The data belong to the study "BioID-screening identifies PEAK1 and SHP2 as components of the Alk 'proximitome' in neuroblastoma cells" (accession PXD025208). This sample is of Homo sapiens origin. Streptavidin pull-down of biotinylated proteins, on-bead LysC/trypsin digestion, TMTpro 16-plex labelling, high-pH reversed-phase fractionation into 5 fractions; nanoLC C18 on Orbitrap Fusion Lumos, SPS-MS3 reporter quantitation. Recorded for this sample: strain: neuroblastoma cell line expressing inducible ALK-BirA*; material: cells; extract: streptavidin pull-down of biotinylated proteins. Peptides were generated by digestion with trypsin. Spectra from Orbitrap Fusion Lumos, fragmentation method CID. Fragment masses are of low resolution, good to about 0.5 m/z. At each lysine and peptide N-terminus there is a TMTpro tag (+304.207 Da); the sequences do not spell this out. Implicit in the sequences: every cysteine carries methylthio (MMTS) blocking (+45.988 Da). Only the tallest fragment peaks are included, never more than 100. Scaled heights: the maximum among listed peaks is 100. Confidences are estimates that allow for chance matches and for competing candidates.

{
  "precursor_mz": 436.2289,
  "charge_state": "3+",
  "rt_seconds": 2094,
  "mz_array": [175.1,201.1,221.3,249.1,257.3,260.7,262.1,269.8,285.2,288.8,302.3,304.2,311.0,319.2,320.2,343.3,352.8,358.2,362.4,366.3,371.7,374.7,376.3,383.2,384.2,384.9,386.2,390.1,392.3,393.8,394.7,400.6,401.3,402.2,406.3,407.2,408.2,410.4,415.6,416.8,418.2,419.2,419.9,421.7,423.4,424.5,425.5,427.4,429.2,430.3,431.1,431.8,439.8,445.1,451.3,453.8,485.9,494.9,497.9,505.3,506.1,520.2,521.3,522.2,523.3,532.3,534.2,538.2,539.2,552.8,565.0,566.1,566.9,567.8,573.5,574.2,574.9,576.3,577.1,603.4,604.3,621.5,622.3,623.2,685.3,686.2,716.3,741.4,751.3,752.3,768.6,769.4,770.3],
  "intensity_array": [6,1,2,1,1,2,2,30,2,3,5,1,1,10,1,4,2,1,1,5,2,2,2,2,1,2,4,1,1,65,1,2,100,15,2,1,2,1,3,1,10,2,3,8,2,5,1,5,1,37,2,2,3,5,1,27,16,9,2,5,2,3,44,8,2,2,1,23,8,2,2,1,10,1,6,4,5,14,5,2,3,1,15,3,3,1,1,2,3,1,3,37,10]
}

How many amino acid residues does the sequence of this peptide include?
8 residues long.

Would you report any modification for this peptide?
No, none.

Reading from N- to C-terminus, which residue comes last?
It is arginine (R).

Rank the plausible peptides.
1. TDTFHPER | 0.99

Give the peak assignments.
175.1 -> y1 | 269.8 -> y4 2+ | 343.3 -> y5 2+ | 393.8 -> y6 2+ | 401.3 -> y3 | 402.2 -> y3 iso1 | 430.3 -> parent-H2O 3+ | 453.8 -> b5 2+ | 521.3 -> b2 | 522.2 -> b2 iso1 | 538.2 -> y4 | 539.2 -> y4 iso1 | 566.9 -> b7 2+ | 604.3 -> b3-H2O | 622.3 -> b3 | 623.2 -> b3 iso1 | 685.3 -> y5 | 686.2 -> y5 iso1 | 751.3 -> b4-H2O | 752.3 -> b4-H2O iso1 | 769.4 -> b4 | 770.3 -> b4 iso1

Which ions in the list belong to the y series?
y1, y3, y4, y5 and y6.

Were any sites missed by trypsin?
No missed sites.

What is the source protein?
ALK tyrosine kinase receptor (ALK, Q9UM73), residues 853 to 860.

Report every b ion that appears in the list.
b2, b3, b4, b5 and b7.